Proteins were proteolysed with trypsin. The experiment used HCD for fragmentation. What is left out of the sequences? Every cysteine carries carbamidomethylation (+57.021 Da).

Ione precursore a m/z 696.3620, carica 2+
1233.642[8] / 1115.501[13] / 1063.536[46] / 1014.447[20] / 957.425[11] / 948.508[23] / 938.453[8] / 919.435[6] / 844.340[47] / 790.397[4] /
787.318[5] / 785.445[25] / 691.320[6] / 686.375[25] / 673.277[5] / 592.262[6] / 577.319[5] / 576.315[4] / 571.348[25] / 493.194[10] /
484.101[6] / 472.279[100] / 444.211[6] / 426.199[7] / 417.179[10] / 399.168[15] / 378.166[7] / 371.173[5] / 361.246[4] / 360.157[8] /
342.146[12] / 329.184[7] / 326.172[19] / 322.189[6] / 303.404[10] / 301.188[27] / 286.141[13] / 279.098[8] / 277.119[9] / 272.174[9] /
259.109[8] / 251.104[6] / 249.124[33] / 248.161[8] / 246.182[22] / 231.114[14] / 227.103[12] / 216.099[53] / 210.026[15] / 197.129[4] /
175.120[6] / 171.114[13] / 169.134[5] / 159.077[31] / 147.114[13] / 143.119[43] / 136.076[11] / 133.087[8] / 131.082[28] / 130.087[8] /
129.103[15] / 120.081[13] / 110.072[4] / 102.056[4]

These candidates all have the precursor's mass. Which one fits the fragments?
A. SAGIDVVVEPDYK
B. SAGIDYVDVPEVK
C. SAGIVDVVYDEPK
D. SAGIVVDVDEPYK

The answer is B.

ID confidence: 0.99
Peak labels:
102.056,immonium E
129.103,y1-H2O
130.087,y1-NH3
131.082,a2
136.076,immonium Y
143.119,internal GI-CO
147.114,y1
159.077,b2
169.134,internal VP-CO
171.114,internal GI
197.129,internal VP
216.099,b3
227.103,internal PE
246.182,y2
251.104,internal DY-CO
279.098,internal DY
286.141,internal GID
301.188,a4
326.172,internal VPE
329.184,b4
378.166,internal DYV
426.199,b5-H2O
444.211,b5
472.279,y4
493.194,internal DYVD
571.348,y5
686.375,y6
785.445,y7
948.508,y8
1063.536,y9
1233.642,y11